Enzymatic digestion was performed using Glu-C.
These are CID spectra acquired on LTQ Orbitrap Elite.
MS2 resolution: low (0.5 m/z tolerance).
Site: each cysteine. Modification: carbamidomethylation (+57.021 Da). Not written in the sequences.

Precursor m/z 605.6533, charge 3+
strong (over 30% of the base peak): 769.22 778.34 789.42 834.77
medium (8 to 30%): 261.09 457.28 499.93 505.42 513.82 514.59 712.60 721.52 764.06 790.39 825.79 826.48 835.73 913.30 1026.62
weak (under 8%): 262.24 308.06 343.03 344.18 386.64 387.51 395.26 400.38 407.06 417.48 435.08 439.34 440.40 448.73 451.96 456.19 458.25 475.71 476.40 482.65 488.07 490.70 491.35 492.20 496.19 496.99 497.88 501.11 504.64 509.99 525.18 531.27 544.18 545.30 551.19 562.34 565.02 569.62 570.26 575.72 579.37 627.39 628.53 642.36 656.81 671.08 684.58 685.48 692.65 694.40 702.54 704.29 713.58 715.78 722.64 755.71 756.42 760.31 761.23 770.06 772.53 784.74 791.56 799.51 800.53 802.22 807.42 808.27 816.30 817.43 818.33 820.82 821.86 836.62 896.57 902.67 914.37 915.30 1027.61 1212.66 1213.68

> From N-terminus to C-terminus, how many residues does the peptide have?
Length: 15 residues.

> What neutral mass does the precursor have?
Mass (neutral) 1813.938 Da, computed as (m/z − 1.00728) × 3.

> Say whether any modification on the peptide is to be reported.
Negative.

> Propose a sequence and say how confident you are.
NVHYLGDNLWKTILE
ID confidence: secure, 99%

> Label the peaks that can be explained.
b14++ (834.77) | y6 (789.42) | b13++ (778.34) | b9++ (513.82) | y6 isotope (790.39) | y8-H2O++ (499.93) | b12++ (721.52) | b14-H2O++ or b14-NH3++ (825.79) | b8 (913.30) | b12-H2O++ (712.60) | b8++ or y4-H2O (457.28) | y2 (261.09) | b9 (1026.62) | y6++ (395.26) | b8 isotope (914.37) | b10 (1212.66) | b11++ (671.08) | b9 isotope (1027.61) | b5 (627.39) | b7 (799.51) | y7++ (451.96) | b10 isotope (1213.68) | b7 isotope (800.53) | b5 isotope (628.53)

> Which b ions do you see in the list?
b5, b7, b8, b9, b10, b11, b12, b13 and b14.

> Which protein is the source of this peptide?
Translation machinery-associated protein 20 (tma20, P87313), residues 167 to 181.

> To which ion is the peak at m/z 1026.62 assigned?
Ion b9 is the peak at m/z 1026.62: the first 9 residues (NVHYLGDNL), charge 1+.

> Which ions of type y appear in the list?
y2, y6 and y7.